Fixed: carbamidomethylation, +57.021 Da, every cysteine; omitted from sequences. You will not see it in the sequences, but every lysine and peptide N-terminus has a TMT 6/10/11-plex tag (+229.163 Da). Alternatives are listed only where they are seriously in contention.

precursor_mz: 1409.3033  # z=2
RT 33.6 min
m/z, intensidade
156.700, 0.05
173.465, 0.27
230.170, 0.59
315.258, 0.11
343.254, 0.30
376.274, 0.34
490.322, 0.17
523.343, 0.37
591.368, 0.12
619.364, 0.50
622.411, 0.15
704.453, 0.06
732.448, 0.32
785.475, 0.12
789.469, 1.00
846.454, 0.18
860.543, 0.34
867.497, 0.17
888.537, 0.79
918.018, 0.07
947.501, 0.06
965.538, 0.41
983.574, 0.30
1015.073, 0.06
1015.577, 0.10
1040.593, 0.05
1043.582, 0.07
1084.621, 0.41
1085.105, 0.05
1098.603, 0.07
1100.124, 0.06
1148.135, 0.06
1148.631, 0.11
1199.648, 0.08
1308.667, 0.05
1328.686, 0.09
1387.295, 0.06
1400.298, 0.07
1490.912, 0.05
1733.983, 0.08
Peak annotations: {"y(1) +K": 376.274, "y(2) +F": 523.343, "y(3) +V": 622.411, "y(4) +Y": 785.475, "y(6) +PT": 983.574, "y(7) +T": 1084.621, "y(8) +D": 1199.648, "y(9) +E": 1328.686, "y(12)++ +PFK": 965.538, "y(13)++ +V": 1015.073, "y(14)++ +G": 1043.582, "y(15)++ +L": 1100.124, "b(1) +L": 343.254, "b(2) +F": 490.322, "b(3) +E": 619.364, "b(4) +L": 732.448, "b(5) +G": 789.469, "b(6) +V": 888.537, "b(11)": 1733.983, "b(11)++": 867.497, "b(12)++ +T": 918.018, "b(15)++ +PTY": 1098.603, "b(16)++ +V": 1148.135, "a(1)": 315.258, "a(3)": 591.368, "a(4)": 704.453, "a(6)": 860.543, "parent-H2O++": 1400.298, "int. PFKED": 846.454, "int. PFKEDT": 947.501, "whole tag": 230.170, "y(13)++ iso1": 1015.577, "b(16)++ iso1": 1148.631}
First choice: LFELGVPFKEDTPTYVFK - 99%
PTMs: only the fixed ones; Monoisotopic mass: 2816.5973 Da; Intensity explained: 93%; Cleavages seen: 14 of 17; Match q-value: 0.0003; Organism: Chaetomium thermophilum; Stretches of unproven order: P7-K9, P13-T14

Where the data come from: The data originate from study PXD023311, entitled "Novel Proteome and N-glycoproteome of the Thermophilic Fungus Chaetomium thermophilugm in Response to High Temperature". Taxon: Thermochaetoides thermophila. Peptides were produced with trypsin as the protease. MS instrument: Q Exactive Plus | fragmentation: HCD.